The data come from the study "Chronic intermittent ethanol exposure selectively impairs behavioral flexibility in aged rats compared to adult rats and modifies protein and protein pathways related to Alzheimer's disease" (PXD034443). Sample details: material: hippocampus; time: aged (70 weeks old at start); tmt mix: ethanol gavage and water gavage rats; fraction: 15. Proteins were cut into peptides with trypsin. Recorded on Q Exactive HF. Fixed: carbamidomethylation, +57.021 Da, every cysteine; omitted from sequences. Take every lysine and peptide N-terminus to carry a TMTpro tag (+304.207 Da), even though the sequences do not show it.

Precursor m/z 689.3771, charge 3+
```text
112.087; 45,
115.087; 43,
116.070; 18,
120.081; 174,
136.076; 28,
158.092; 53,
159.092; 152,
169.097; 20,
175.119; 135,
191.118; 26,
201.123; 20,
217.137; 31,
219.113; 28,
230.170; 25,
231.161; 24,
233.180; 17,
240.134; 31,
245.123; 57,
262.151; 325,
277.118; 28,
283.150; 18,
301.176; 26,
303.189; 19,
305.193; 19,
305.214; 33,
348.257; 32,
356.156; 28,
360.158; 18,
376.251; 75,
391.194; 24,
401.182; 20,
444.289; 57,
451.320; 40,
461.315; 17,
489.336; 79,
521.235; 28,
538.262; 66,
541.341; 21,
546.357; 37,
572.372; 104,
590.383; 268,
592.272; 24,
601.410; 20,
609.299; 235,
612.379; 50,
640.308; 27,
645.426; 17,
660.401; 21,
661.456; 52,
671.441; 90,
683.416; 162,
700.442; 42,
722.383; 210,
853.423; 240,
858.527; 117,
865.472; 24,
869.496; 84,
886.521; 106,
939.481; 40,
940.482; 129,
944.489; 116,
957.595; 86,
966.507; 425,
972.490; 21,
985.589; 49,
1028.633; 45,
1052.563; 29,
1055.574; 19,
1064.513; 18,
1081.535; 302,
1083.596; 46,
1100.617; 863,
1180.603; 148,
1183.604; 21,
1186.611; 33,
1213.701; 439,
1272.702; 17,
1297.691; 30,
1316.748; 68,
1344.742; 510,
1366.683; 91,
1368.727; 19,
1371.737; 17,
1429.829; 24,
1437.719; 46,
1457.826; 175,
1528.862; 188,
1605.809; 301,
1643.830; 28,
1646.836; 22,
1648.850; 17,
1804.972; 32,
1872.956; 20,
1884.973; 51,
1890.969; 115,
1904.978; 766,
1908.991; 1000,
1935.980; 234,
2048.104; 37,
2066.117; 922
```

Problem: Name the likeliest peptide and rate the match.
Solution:
* RPAAWVDLMIAFESR (almost certain)

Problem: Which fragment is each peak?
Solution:
| m/z | ion |
|---|---|
| 112.087 | imm(R-NH3) |
| 120.081 | imm(F) |
| 158.092 | y1-NH3 |
| 159.092 | imm(W) |
| 169.097 | internal PA |
| 175.119 | y1 |
| 191.118 | internal AF-CO |
| 219.113 | internal AF |
| 231.161 | b1^2 |
| 240.134 | internal PAA |
| 245.123 | y2-NH3 |
| 262.151 | y2 |
| 277.118 | internal FE |
| 305.214 | intact tag |
| 360.158 | internal DLM |
| 391.194 | y3 |
| 401.182 | internal WVD |
| 461.315 | b1 |
| 521.235 | y4-NH3 |
| 538.262 | y4 |
| 541.341 | b2-NH3 |
| 592.272 | y5-NH3 |
| 601.410 | a3 |
| 609.299 | y5 |
| 612.379 | b3-NH3 |
| 640.308 | internal PAAWVD |
| 683.416 | b4-NH3 |
| 700.442 | b4 |
| 722.383 | y6 |
| 853.423 | y7 |
| 858.527 | a5 |
| 869.496 | b5-NH3 |
| 886.521 | b5 |
| 957.595 | a6 |
| 966.507 | y8 |
| 985.589 | b6 |
| 1064.513 | y9-NH3 |
| 1081.535 | y9 |
| 1083.596 | b7-NH3 |
| 1100.617 | b7 |
| 1180.603 | y10 |
| 1213.701 | b8 |
| 1316.748 | a9 |
| 1344.742 | b9 |
| 1366.683 | y11 |
| 1429.829 | a10 |
| 1437.719 | y12 |
| 1457.826 | b10 |
| 1528.862 | b11 |
| 1605.809 | y14 |
| 1804.972 | b13 |
| 2066.117 | precursor |

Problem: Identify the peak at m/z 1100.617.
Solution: m/z 1100.617, ion b7, the first 7 residues (RPAAWVD), charge 1+.